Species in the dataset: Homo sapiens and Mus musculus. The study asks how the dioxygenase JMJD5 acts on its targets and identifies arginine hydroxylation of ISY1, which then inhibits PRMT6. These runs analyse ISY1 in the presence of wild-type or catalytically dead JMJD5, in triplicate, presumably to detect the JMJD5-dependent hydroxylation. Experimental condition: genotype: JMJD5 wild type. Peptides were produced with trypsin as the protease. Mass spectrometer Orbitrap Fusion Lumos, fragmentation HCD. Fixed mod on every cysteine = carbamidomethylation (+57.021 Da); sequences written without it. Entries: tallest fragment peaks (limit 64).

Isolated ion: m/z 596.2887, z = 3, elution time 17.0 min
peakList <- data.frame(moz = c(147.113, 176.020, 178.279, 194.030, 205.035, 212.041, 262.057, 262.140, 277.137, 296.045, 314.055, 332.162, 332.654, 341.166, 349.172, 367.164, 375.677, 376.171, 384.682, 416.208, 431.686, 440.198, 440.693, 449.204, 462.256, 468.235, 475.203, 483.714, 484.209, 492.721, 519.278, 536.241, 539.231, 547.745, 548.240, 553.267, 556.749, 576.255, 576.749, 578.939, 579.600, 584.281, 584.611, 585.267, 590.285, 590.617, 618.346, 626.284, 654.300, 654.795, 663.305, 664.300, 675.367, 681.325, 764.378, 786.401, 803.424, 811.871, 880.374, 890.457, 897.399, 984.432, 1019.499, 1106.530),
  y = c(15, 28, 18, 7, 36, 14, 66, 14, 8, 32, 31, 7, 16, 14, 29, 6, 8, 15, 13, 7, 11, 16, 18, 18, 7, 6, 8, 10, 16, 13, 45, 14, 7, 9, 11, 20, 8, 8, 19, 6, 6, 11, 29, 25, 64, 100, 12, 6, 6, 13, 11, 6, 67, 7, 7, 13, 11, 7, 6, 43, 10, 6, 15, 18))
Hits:
1) QMRHQSESQGVGLSDK: 99%
Modified residues: none; Monoisotopic mass: 1785.8428 Da; Error: +0.8 ppm; Matched intensity: 70%; Bonds covered: 14 of 15; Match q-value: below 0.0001; Protein: Breast cancer type 1 susceptibility protein (BRCA1, P38398); Position in protein: 1323-1338; Taxon: Homo sapiens; Residues the ladder does not order: Q1-M2
Peak identities:
147.113  y1
262.140  y2
349.172  y3
462.256  y4
519.278  y5
618.346  y6
675.367  y7
803.424  y8
890.457  y9
1019.499  y10
1106.530  y11
764.378  y14 2+
416.208  b3
553.267  b4
277.137  b4 2+
681.325  b5
341.166  b5 2+
384.682  b6 2+
897.399  b7
449.204  b7 2+
984.432  b8
492.721  b8 2+
556.749  b9 2+
663.305  b12 2+
786.401  y8-NH3
536.241  b4-NH3
664.300  b5-NH3
332.162  b5-H2O 2+
332.654  b5-NH3 2+
375.677  b6-H2O 2+
376.171  b6-NH3 2+
880.374  b7-NH3
440.198  b7-H2O 2+
440.693  b7-NH3 2+
483.714  b8-H2O 2+
484.209  b8-NH3 2+
547.745  b9-H2O 2+
548.240  b9-NH3 2+
576.255  b10-H2O 2+
576.749  b10-NH3 2+
626.284  b11-NH3 2+
654.300  b12-H2O 2+
654.795  b12-NH3 2+
811.871  b15-H2O 2+
590.285  p-H2O 3+
590.617  p-NH3 3+